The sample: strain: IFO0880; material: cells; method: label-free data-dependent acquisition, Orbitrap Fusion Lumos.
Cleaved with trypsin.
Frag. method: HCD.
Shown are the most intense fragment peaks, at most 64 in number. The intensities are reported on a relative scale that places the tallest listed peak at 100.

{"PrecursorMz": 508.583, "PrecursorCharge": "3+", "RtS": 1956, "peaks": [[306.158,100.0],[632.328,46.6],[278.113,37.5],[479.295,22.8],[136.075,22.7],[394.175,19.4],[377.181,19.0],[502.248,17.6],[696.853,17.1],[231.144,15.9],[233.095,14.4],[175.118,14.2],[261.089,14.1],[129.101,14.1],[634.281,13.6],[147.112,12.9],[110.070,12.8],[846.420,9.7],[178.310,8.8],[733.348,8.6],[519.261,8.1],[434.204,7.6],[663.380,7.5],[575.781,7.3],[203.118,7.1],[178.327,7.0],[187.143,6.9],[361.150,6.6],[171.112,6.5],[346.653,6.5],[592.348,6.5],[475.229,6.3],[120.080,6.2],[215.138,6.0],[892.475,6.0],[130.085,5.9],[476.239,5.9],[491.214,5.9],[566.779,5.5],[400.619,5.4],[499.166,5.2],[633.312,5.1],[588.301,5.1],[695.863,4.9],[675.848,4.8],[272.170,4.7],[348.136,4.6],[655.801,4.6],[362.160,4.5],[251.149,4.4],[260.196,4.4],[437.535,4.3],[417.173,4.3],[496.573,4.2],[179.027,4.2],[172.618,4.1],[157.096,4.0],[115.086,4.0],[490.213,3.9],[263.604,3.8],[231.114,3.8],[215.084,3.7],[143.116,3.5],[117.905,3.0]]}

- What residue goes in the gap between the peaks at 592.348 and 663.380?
  Difference 71.032, in line with alanine (A) (residue mass 71.037).

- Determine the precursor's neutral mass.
  It is 1522.727 Da, since (m/z − 1.00728) × 3 gives that value.

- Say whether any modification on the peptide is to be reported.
  No reportable modification.

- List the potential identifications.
  MELEESAAASTTRK - 0.99

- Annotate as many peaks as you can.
  y_1-H2O at 129.101, y_1-NH3 at 130.085, y_1 at 147.112, a_2 at 233.095, b_2 at 261.089, y_11-H2O^2+ at 566.779, y_11^2+ at 575.781, y_5 at 592.348, y_12^2+ at 632.328, y_6 at 663.380, y_13^2+ at 696.853, y_9 at 892.475

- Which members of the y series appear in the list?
  y1, y5, y6, y9, y11, y12 and y13.

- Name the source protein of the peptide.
  RRM domain-containing protein (AAT19DRAFT_16180, A0A2T0A5Y7, Rhodotorula toruloides), residues 54 to 67.

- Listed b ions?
  b2.

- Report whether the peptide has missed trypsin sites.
  After R13; 1 in total.